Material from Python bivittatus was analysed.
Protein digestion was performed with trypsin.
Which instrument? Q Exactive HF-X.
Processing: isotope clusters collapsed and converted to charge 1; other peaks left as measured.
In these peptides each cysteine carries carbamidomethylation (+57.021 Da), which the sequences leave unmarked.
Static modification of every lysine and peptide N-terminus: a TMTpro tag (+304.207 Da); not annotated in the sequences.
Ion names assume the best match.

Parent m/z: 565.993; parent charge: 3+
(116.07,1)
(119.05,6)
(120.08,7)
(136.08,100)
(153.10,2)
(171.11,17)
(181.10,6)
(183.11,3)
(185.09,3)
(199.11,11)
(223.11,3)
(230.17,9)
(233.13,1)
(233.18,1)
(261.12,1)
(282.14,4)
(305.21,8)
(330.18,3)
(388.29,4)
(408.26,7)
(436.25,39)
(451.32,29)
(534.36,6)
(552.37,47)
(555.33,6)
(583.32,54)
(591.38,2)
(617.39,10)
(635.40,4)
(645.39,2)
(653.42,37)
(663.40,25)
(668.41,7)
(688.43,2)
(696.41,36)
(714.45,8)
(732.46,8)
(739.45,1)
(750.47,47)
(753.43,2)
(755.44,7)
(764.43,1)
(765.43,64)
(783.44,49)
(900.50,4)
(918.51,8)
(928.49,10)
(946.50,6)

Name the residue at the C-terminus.
K, lysine.

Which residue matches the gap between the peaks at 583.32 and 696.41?
The gap comes to 113.09. The residue that fits is leucine or isoleucine (L/I), residue mass 113.08.

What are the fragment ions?
451.32 [y1], 552.37 [y2], 653.42 [y3], 750.47 [y4], 436.25 [b1], 583.32 [b2], 696.41 [b3], 783.44 [b4], 946.50 [b5], 534.36 [y2-H2O], 635.40 [y3-H2O], 732.46 [y4-H2O], 765.43 [b4-H2O], 928.49 [b5-H2O], 408.26 [a1], 555.33 [a2], 668.41 [a3], 755.44 [a4], 918.51 [a5], 171.11 [internal PT-CO], 181.10 [internal PT-H2O], 199.11 [internal PT], 233.13 [internal YP-CO], 261.12 [internal YP], 120.08 [F immonium], 136.08 [Y immonium], 305.21 [whole tag]

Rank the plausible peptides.
1. MFLSYPTTK [99%]

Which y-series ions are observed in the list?
y1, y2, y3 and y4.

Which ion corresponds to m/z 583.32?
m/z 583.32 = b2; the first 2 residues (MF), charge 1+.